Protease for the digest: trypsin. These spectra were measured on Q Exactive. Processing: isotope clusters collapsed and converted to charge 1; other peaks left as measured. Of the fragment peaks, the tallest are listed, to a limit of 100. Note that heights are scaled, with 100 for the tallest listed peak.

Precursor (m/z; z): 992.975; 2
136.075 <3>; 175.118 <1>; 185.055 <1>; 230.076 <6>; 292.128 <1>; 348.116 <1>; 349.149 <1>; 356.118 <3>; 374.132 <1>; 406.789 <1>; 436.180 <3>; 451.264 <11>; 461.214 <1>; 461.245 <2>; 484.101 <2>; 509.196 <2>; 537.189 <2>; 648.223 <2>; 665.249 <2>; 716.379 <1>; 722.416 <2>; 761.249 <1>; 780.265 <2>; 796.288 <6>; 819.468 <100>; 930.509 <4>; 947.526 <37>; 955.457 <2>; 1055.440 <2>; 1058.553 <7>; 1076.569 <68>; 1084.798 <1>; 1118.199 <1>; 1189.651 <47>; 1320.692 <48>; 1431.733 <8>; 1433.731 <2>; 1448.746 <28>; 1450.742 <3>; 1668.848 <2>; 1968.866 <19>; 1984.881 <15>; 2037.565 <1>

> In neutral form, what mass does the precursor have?
Neutral mass: 1983.935 Da; formula: (m/z − 1.00728) × 2.

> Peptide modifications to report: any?
No, none to report.

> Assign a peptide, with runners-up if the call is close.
{"NDSGYQMIEQPGTIYLR": "99%"}

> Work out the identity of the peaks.
136.075: imm. Y, 175.118: y(1), 230.076: b(2), 292.128: YQ internal, 349.149: GYQ internal, 356.118: b(4)-18, 374.132: b(4), 436.180: SGYQ internal, 451.264: y(3), 509.196: a(5), 537.189: b(5), 648.223: b(6)-17, 665.249: b(6), 722.416: y(6), 796.288: b(7), 819.468: y(7), 947.526: y(8), 1058.553: y(9)-18, 1076.569: y(9), 1189.651: y(10), 1320.692: y(11), 1431.733: y(12)-17, 1448.746: y(12)

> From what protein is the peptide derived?
Protein Ycf2 (ycf2-A, P56786), residues 1562 to 1578 (other genes whose proteins hold it: 1).

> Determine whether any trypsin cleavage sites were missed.
No site was missed.